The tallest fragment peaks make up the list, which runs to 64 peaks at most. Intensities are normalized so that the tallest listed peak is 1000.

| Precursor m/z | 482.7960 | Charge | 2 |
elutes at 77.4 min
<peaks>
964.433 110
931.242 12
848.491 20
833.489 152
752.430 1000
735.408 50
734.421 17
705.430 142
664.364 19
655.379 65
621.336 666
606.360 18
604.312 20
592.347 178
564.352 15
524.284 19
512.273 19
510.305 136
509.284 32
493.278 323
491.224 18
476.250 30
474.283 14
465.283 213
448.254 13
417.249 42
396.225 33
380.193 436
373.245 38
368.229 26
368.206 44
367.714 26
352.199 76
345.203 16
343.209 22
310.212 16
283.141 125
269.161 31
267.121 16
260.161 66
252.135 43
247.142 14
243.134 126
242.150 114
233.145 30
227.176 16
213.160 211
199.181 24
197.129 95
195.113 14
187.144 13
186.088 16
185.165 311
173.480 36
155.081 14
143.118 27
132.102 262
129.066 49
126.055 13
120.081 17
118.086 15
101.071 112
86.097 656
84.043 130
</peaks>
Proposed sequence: LVLEHLQL
Chance of being right: 0.50
Also possible: LVPPGQIQI (0.35); something unlisted (0.15)
Another sequence also explains some of the peaks.
Neutral mass: 963.577 Da
Peak identities for the leading candidate: y1 = 132.102; y2 = 260.161; y3 = 373.245; y4 = 510.305; y6 = 752.430; b2 = 213.160; b5 = 592.347; b6 = 705.430; b7 = 833.489; b7^2+ = 417.249; y2-18 = 242.150; y2-17 = 243.134; y4-17 = 493.278; y4-17^2+ = 247.142; y5-18 = 621.336; y6-18 = 734.421; y6-17 = 735.408; y6-18^2+ = 367.714; y6-17^2+ = 368.206; a2 = 185.165; a5 = 564.352; prec-17^2+ = 474.283; int. LEH = 380.193; imm(E-18) = 84.043; imm(L/I) = 86.097; imm(Q) = 101.071

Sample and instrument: The sample originates from Homo sapiens. Experimental condition: run type: fraction series; strain: SK-N-MC expressing HLA-A*02:01; material: cells; health: Ewing sarcoma; treatment: untreated; extract: HLA class I peptides (bb7.2 immunoprecipitation); fraction: 1. Protease digestion: not performed. Instrument | Orbitrap Fusion.